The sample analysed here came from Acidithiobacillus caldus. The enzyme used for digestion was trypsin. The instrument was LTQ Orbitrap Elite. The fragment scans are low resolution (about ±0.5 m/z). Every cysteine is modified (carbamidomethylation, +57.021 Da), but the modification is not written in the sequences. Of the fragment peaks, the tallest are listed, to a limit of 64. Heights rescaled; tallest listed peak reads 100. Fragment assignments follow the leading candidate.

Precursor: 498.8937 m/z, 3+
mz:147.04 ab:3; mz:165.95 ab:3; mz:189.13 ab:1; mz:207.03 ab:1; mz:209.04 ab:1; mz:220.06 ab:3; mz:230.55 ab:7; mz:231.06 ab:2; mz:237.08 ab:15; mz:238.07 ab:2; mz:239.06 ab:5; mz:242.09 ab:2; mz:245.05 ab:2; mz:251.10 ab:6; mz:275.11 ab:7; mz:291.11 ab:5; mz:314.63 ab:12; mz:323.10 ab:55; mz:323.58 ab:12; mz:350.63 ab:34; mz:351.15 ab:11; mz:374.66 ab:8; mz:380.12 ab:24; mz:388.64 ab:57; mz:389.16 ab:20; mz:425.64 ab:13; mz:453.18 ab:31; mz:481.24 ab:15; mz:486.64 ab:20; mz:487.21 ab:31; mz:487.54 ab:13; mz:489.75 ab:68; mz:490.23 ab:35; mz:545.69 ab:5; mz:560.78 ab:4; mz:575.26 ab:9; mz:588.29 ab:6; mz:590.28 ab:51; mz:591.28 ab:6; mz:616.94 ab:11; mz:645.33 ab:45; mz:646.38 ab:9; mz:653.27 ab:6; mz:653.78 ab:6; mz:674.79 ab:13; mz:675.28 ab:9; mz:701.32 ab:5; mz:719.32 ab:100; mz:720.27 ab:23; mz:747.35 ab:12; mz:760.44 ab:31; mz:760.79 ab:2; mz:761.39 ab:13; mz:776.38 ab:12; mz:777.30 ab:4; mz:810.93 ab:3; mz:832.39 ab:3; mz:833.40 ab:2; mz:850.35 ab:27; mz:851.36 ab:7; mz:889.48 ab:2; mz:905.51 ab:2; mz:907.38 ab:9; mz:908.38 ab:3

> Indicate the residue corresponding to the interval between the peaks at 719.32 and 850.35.
The separation is 131.03, consistent with methionine (M) at residue mass 131.04.

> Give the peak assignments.
- y1, 147.04
- b4^2, 230.55
- y3, 275.11
- b6^2, 323.10
- y7-H2O^2, 351.15
- b7-NH3^2 or b7-H2O^2, 380.12
- b7^2, 388.64
- y8^2, 425.64
- b8^2, 453.18
- b10^2, 575.26
- b5, 588.29
- y6, 590.28
- y6 isotope, 591.28
- b6, 645.33
- b6 isotope, 646.38
- b13^2, 674.79
- y7-H2O, 701.32
- y7, 719.32
- y7 isotope, 720.27
- b7, 776.38
- b7 isotope, 777.30
- y8-H2O, 832.39
- y8, 850.35
- y8 isotope, 851.36
- b8, 905.51
- y9, 907.38
- y9 isotope, 908.38

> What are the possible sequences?
RGVM[Oxidation]QGMEDEAGAK
Posterior probability: 99%